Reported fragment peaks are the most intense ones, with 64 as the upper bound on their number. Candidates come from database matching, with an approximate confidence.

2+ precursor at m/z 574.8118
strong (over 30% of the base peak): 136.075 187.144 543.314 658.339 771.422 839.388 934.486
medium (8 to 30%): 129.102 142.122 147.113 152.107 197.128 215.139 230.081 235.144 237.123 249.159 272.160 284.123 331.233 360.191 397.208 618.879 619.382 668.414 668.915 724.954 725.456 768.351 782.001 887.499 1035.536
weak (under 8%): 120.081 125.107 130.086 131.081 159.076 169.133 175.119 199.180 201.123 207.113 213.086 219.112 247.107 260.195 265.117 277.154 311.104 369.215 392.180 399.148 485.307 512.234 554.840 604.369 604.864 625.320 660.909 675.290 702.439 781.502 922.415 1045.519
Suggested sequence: LTYIDPDALK
How sure: confident, 99%
Formula: C53H85N11O17 | Monoisotopic mass: 1147.6125 Da | Precursor error: -3.0 ppm | Explained intensity: 60% | From protein: Thyrotropin receptor (TSHR, P16473) | Residues: 114-123 | Species: Homo sapiens
Matched peaks:
ion	m/z
y_1	147.11
y_2	260.20
y_3	331.23
y_5	543.31
y_5²⁺	272.16
y_6	658.34
y_7	771.42
y_8	934.49
y_9	1035.54
b_2	215.14
y_1-H2O	129.10
y_1-NH3	130.09
b_2-H2O	197.13
b_3-H2O	360.19
a_2	187.14
internal DP	213.09
internal TY-CO	237.12
internal TY-H2O	247.11
internal YI-CO	249.16
internal TY	265.12
internal YI	277.15
internal PDA	284.12
internal YID	392.18
internal PDAL	397.21
internal DPDA	399.15
Y immonium	136.08

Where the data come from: The sample was obtained from Homo sapiens. The spectra were recorded with HCD fragmentation.